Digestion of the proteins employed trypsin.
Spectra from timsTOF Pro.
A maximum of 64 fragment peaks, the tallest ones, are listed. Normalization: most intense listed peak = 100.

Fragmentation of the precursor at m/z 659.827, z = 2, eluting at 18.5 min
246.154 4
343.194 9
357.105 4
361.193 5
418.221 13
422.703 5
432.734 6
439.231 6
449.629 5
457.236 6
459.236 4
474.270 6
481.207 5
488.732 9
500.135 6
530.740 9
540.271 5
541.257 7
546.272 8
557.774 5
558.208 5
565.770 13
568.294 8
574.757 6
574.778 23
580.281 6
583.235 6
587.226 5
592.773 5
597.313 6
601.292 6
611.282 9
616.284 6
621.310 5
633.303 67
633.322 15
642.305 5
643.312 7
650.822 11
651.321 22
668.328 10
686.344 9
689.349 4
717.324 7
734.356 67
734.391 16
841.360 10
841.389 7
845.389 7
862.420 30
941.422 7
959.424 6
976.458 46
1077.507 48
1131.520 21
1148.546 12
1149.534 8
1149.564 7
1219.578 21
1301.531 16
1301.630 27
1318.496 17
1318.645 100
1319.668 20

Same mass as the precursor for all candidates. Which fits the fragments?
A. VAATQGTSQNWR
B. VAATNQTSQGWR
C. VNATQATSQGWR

B, peptide VAATNQTSQGWR.

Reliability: 0.99
Identified fragments: {"b4": 343.194, "y2": 361.193, "y3": 418.221, "y7-H2O++": 422.703, "b5-H2O": 439.231, "b5": 457.236, "y8++": 488.732, "y9-NH3++": 530.740, "y4": 546.272, "y10-H2O++": 565.770, "y10++": 574.778, "y11-H2O++": 601.292, "y5-NH3": 616.284, "y5": 633.303, "prec-H2O++": 650.822, "prec-NH3++": 651.321, "b7-H2O": 668.328, "b7": 686.344, "y6-NH3": 717.324, "y6": 734.356, "y7-NH3": 845.389, "y7": 862.420, "b10-NH3": 941.422, "y8-NH3": 959.424, "y8": 976.458, "y9": 1077.507, "y10-NH3": 1131.520, "y10": 1148.546, "y11": 1219.578, "prec": 1318.645}